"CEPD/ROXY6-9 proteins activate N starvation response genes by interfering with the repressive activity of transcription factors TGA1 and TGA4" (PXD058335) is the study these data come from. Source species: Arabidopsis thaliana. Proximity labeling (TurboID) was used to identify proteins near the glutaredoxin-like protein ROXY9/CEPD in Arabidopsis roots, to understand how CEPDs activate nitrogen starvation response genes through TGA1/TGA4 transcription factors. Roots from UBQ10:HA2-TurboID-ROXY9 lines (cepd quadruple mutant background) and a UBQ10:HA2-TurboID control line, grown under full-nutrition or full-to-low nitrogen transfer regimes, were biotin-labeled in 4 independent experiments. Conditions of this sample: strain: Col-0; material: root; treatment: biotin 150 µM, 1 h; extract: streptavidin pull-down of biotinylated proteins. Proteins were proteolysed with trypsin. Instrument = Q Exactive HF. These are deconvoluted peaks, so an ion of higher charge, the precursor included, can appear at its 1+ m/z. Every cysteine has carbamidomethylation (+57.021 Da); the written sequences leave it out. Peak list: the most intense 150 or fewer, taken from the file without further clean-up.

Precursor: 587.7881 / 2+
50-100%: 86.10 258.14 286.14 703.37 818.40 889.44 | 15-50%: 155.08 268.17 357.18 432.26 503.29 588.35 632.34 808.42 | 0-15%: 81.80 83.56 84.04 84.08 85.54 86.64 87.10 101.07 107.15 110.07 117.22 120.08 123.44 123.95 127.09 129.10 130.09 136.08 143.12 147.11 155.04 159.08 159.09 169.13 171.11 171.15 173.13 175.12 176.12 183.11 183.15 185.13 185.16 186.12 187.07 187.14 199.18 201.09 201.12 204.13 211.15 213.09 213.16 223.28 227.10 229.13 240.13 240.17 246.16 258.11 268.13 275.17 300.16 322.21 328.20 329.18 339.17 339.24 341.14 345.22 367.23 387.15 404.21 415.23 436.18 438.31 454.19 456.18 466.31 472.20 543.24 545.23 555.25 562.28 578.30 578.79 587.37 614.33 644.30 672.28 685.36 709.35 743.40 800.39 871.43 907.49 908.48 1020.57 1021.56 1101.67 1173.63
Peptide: [+27.9949]-SGLADAEASVAR
Certainty: 55%
Close rivals: S[+27.9949]GLADAEASVAR (prob. 30%); another sequence or form (prob. 15%)
Assignments under the best match:
286.14 b3
86.10 imm L/I
818.40 y8
889.44 y9
258.14 a3
703.37 y7
632.34 y6
503.29 y5
357.18 b4
432.26 y4
175.12 y1
472.20 b5
454.19 b5-H2O
246.16 y2
345.22 y3
543.24 b6
800.39 y8-H2O
871.43 y9-H2O
268.13 b3-H2O
187.07 internal AD
229.13 y2-NH3
143.12 internal GL-CO
329.18 a4
672.28 b7
300.16 internal LAD
387.15 internal ADAE
339.17 b4-H2O
84.04 imm E-H2O
685.36 y7-H2O
201.09 internal AE
155.04 b2-H2O
87.10 imm L/I iso1
185.13 internal LA
171.11 internal GL
159.08 internal AS
328.20 y3-NH3
578.79 prec-H2O++
614.33 y6-H2O
176.12 y1 iso1
415.23 y4-NH3